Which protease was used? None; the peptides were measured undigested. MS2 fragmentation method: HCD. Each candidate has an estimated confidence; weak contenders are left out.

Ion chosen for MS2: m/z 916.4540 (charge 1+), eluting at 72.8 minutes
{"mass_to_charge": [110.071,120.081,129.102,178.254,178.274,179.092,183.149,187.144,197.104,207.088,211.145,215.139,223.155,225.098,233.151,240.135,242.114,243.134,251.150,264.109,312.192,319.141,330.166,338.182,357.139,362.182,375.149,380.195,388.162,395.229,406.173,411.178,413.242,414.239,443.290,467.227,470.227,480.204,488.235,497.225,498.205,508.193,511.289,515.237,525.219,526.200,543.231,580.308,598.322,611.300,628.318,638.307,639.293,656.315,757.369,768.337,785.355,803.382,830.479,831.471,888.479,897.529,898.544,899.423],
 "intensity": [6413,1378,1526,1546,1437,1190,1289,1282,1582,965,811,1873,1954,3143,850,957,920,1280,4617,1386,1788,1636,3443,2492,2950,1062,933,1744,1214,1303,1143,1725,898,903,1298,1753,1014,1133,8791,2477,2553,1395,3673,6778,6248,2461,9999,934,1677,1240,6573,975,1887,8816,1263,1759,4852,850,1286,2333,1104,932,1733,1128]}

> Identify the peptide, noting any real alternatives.
#1 NGFSHLEL - 0.99

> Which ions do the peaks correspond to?
110.071,Imm-H
120.081,Imm-F
243.134,y2-H2O
319.141,b3
338.182,int. SHL
362.182,int. HLE-H2O
380.195,int. HLE
388.162,b4-H2O
406.173,b4
467.227,int. SHLE
511.289,y4
515.237,a5
525.219,b5-H2O
526.200,b5-NH3
543.231,b5
580.308,y5-H2O
598.322,y5
628.318,a6
638.307,b6-H2O
639.293,b6-NH3
656.315,b6
757.369,a7
768.337,b7-NH3
785.355,b7
899.423,p-NH3

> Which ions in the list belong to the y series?
y4 and y5.

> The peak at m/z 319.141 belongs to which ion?
What appears at m/z 319.141 is b3, namely the first 3 residues (NGF), charge 1+.